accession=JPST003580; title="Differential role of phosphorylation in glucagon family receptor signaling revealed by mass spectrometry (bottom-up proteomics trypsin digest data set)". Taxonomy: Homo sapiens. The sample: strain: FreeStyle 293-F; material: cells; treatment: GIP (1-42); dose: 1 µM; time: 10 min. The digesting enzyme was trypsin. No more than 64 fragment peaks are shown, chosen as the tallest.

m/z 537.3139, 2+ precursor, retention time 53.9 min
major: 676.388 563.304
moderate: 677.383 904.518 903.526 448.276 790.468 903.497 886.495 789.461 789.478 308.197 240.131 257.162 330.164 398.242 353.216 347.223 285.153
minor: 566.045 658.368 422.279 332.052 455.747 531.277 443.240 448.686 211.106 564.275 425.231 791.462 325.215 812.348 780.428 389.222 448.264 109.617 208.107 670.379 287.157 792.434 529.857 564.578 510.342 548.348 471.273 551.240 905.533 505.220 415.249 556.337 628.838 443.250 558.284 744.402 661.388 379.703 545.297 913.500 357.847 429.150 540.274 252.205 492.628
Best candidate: (+57.02)-LNILDTLSK, 90%
PTMs: carbamidomethylation on the N-terminus; Calculated mass: 1072.6128 Da; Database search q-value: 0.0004; Taxon: Homo sapiens; Neutral mass: 1072.613 Da; Order taken from the database: L7-K9
Marked peaks: 257.162 a2+, 285.153 b2+, 330.164 int(LDT), 347.223 y3+, 398.242 b3+, 443.250 y8-H2O++, 448.276 y4+, 545.297 y5-H2O+, 563.304 y5+, 658.368 y6-H2O+, 676.388 y6+, 789.478 y7+, 886.495 y8-NH3+, 903.526 y8+